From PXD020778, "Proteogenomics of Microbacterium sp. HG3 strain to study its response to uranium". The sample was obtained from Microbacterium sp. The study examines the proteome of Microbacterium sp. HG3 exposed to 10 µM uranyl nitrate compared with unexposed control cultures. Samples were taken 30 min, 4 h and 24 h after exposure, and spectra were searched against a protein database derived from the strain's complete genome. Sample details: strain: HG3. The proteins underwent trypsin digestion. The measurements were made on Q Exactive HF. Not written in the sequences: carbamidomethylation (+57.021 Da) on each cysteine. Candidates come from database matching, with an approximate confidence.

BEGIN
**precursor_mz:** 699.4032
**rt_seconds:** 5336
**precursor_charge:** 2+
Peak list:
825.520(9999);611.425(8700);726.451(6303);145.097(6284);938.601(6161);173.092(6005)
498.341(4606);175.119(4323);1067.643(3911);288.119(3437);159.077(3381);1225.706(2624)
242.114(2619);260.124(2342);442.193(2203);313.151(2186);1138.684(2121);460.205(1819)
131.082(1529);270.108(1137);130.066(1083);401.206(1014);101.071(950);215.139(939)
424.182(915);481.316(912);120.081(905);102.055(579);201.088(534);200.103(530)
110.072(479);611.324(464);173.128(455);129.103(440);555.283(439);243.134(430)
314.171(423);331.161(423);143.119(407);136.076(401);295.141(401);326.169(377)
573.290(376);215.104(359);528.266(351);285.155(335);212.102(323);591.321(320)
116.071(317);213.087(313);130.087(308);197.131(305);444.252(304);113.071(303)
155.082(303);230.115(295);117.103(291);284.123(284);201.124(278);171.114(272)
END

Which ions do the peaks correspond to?
m/z 175.119: y1 +R
m/z 498.341: y4 +PLL
m/z 611.425: y5 +L
m/z 726.451: y6 +D
m/z 825.520: y7 +V
m/z 938.601: y8 +I
m/z 1067.643: y9 +E
m/z 1138.684: y10 +A
m/z 1225.706: y11 +S
m/z 173.092: b2 +TA
m/z 260.124: b3 +S
m/z 331.161: b4 +A
m/z 460.205: b5 +E
m/z 573.290: b6 +I
m/z 481.316: y4-NH3
m/z 155.082: b2-H2O
m/z 242.114: b3-H2O
m/z 313.151: b4-H2O
m/z 442.193: b5-H2O
m/z 555.283: b6-H2O
m/z 145.097: a2
m/z 131.082: int AS-CO
m/z 159.077: int AS
m/z 201.088: int AE
m/z 212.102: int ASA-H2O
m/z 215.104: int VD
m/z 215.139: int EI-CO
m/z 230.115: int ASA
m/z 243.134: int EI
m/z 270.108: int SAE-H2O
m/z 288.119: int SAE
m/z 314.171: int AEI
m/z 326.169: int DLP
m/z 401.206: int SAEI
m/z 102.055: immonium E

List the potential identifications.
TASAEIVDLPLLR - 99%

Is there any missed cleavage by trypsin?
Zero.

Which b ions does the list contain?
b2, b3, b4, b5 and b6.

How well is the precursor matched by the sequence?
Calc. m/z 699.4036, error -0.5 ppm.

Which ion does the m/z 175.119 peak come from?
m/z: 175.119 | Ion: y1 | Description: the last residue (R), charge 1+